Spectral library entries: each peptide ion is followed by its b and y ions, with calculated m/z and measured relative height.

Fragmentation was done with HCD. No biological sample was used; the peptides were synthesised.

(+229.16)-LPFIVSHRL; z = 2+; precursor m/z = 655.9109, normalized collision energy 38
[288.2030,50] y2;[343.2543,1000] b1;[425.2619,50] y3;[440.3070,20] b2;[484.7874,40] y8^2;[512.2939,70] y4;[587.3754,90] b3;[590.3636,100] b8^2;[611.3624,90] y5;[700.4595,130] b4
[724.4464,60] y6;[799.5280,90] b5;[871.5148,50] y7;[886.5599,90] b6;[968.5676,920] y8;[1023.6189,40] b7

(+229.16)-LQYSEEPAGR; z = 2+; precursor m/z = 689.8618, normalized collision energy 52
[175.1190,980] y1;[232.1404,180] y2;[265.1401,20] y5^2;[303.1775,110] y3;[343.2543,940] b1;[400.2303,990] y4;[471.3128,1000] b2;[529.2729,110] y5;[634.3762,320] b3;[658.3155,30] y6
[721.4082,220] b4;[745.3475,40] y7;[850.4508,140] b5;[908.4108,30] y8;[979.4934,30] b6;[1036.4694,20] y9

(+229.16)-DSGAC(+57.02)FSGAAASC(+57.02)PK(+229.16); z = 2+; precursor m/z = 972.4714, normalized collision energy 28
[345.1971,220] b1;[376.2757,690] y1;[432.2292,130] b2;[473.3285,1000] y2;[489.2506,110] b3;[560.2878,190] b4;[633.3591,190] y3;[720.3184,110] b5;[720.3912,200] y4;[791.4283,210] y5
[862.4654,200] y6;[867.3868,180] b6;[933.5025,80] y7;[954.4188,180] b7;[990.5240,170] y8;[1011.4403,190] b8;[1077.5560,190] y9;[1082.4774,270] b9;[1153.5145,300] b10;[1224.5516,250] b11
[1311.5837,210] b12;[1384.6550,100] y11;[1455.6921,40] y12;[1471.6144,140] b13;[1512.7136,50] y13;[1599.7457,100] y14

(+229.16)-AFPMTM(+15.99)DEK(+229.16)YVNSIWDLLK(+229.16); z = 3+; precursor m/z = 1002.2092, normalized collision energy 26
[301.2073,500] b1;[376.2757,750] y1;[448.2757,1000] b2;[489.3598,250] y2;[602.4438,750] y3;[717.4708,250] y4;[903.5501,500] y5;[983.5743,500] y12^2;[1202.0919,500] b16^2;[1217.7091,250] y8

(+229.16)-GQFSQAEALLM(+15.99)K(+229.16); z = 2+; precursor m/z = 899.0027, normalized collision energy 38
[287.1917,474] b1;[376.2757,1000] y1;[415.2502,1000] b2;[523.3112,165] y2;[562.3187,557] b3;[636.3952,124] y3;[649.3507,474] b4;[777.4092,629] b5;[848.4464,464] b6;[977.4890,732] b7
[1048.5261,742] b8;[1148.6547,21] y8;[1161.6101,660] b9;[1235.6866,41] y9;[1274.6942,320] b10

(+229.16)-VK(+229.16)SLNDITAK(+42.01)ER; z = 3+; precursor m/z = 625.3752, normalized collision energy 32
[175.1190,380] y1;[329.2386,60] b1;[343.7519,100] b2^2;[387.2679,100] b3^2;[443.8099,200] b4^2;[474.2671,30] y3;[500.8314,160] b5^2;[545.3042,40] y4;[558.3448,1000] b6^2;[614.8869,220] b7^2
[646.3519,220] y5;[665.4108,180] b8^2;[700.9293,150] b9^2;[759.4359,370] y6;[773.4435,130] y11^2;[785.9821,130] b10^2;[850.5034,190] b11^2;[874.4629,70] y7;[988.5058,100] y8;[1188.6219,50] y10

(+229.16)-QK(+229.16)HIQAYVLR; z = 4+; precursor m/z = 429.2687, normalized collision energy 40
[175.1190,370] y1;[284.8534,50] b3^3;[288.2030,130] y2;[322.5481,10] b4^3;[358.2470,710] b2^2;[365.2343,60] b5^3;[387.2714,170] y3;[388.9133,10] b6^3;[426.7764,1000] b3^2;[483.3185,130] b4^2
[547.3478,100] b5^2;[550.3348,180] y4;[582.8663,40] b6^2;[621.3719,280] y5;[715.4867,30] b2;[749.4304,170] y6;[852.5456,20] b3;[862.5145,30] y7

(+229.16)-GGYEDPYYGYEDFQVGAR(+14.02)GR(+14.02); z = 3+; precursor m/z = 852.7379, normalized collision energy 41
[189.1346,110] y1;[246.1561,90] y2;[272.6693,20] y5^2;[287.1917,70] b1;[322.2036,20] y6^2;[344.2131,120] b2;[386.2328,20] y7^2;[459.7670,310] y8^2;[507.2765,210] b3;[517.2805,40] y9^2
[544.3314,30] y5;[636.3190,240] b4;[643.3998,20] y6;[663.3335,20] y11^2;[691.8442,10] y12^2;[751.3460,1000] b5;[771.4584,10] y7;[773.3759,10] y13^2;[848.3987,70] b6;[903.4339,100] y15^2
[918.5268,30] y8;[1011.4621,120] b7;[1174.5254,20] b8;[1231.5469,20] b9

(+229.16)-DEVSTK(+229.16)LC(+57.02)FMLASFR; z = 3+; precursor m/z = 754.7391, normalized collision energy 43
[175.1190,980] y1;[322.1874,150] y2;[345.1971,770] b1;[409.2194,150] y3;[474.2397,1000] b2;[480.2565,240] y4;[559.8265,530] b6^2;[573.3082,440] b3;[593.3406,230] y5;[616.3685,350] b7^2
[660.3402,250] b4;[696.3839,680] b8^2;[724.3810,290] y6;[751.4147,60] y10^2;[761.3879,140] b5;[769.9181,690] b9^2;[801.9385,80] y11^2;[835.4384,620] b10^2;[845.4545,110] y12^2;[871.4495,130] y7
[891.9803,210] b11^2;[894.9887,90] y13^2;[927.4989,110] b12^2;[959.5100,150] y14^2;[1031.4801,240] y8;[1044.5492,90] b14^2;[1144.5642,200] y9

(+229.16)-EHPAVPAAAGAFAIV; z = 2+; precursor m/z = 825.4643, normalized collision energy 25
[231.1703,20] y2;[449.2758,10] y4;[466.2636,10] b7^2;[496.2717,40] b2;[501.7821,50] b8^2;[537.3007,80] b9^2;[565.8114,190] b10^2;[601.3300,640] b11^2;[664.3616,20] b4;[674.8642,590] b12^2
[710.3828,1000] b13^2;[763.4300,200] b5;[766.9248,210] b14^2;[887.4985,40] y10;[931.5199,10] b7;[1002.5570,20] b8;[1073.5941,20] b9;[1201.6527,30] b11;[1419.7582,10] b13

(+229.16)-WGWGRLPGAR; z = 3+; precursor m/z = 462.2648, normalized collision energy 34
[175.1190,510] y1;[200.6188,220] y4^2;[246.1561,20] y2;[257.1608,30] y5^2;[303.1775,90] y3;[335.2114,30] y6^2;[363.7221,40] y7^2;[400.2303,1000] y4;[416.2495,100] b1;[436.7401,710] b5^2
[456.7617,40] y8^2;[473.2710,270] b2;[485.2725,250] y9^2;[493.2821,120] b6^2;[513.3143,340] y5;[541.8085,20] b7^2;[570.3192,380] b8^2;[605.8378,380] b9^2;[659.3503,170] b3;[716.3718,70] b4
[969.5377,30] y9

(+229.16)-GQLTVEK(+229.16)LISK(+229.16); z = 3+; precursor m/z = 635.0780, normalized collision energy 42
[287.1917,450] b1;[376.2757,600] y1;[415.2502,820] b2;[463.3078,1000] y2;[523.8705,290] y5^2;[528.3343,410] b3;[576.3918,580] y3;[588.3918,160] y6^2;[607.8791,540] b7^2;[629.3820,560] b4
[637.9260,110] y7^2;[664.4211,420] b8^2;[688.4499,200] y8^2;[689.4759,410] y4;[720.9631,190] b9^2;[728.4504,270] b5;[744.9919,100] y9^2;[764.4792,80] b10^2;[809.0212,40] y10^2;[857.4930,340] b6
[1046.7338,50] y5;[1175.7764,70] y6;[1214.7509,20] b7;[1274.8448,30] y7;[1375.8925,30] y8

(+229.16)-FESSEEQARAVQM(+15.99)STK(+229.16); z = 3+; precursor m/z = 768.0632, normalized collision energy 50
[356.1991,50] y4^2;[376.2757,1000] y1;[377.2386,520] b1;[477.3234,720] y2;[506.2812,720] b2;[564.3555,350] y3;[593.3132,440] b3;[680.3453,450] b4;[682.8358,20] b10^2;[732.3701,30] b11^2
[809.3879,750] b5;[913.4330,20] b14^2;[938.4305,510] b6;[1066.4890,210] b7;[1137.5261,170] b8